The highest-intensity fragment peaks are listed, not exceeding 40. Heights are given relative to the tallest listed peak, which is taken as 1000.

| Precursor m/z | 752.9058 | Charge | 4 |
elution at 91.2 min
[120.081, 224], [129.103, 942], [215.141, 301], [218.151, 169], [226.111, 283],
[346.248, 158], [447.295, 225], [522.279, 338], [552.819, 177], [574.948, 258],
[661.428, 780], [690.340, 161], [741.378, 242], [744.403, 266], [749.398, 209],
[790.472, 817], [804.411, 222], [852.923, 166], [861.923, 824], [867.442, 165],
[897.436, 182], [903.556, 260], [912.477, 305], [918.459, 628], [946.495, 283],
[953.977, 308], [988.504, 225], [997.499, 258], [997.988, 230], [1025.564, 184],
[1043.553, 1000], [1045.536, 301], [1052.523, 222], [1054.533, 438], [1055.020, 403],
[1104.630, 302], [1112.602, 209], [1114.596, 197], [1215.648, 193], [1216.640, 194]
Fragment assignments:
a2 129.103
y10^2 522.279
y7 744.403
b10 912.477
y9 946.495
b11 1025.564
y10 1043.553
b12 1112.602
y11 1114.596
y12 1215.648
b26-H2O^2 1216.640
Match: GVDPSKVASALSPDGVLSITAPTTGQAALER
Conf.: probable, 90%
PTMs: none | Chemical formula: C129H218N36O46 | Calculated mass: 3007.5826 Da | Precursor mass error: +3.8 ppm | Bonds covered: 8 of 30 | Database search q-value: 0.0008 | Observed mass: 3007.594 Da

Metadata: The study covers Anolis carolinensis and Pogona vitticeps. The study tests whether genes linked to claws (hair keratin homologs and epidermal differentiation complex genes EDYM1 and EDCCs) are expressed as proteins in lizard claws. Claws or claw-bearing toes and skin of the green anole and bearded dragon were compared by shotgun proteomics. Experimental condition: material: back skin. The protease here was trypsin. Data were collected with HCD fragmentation on Orbitrap Exploris 480.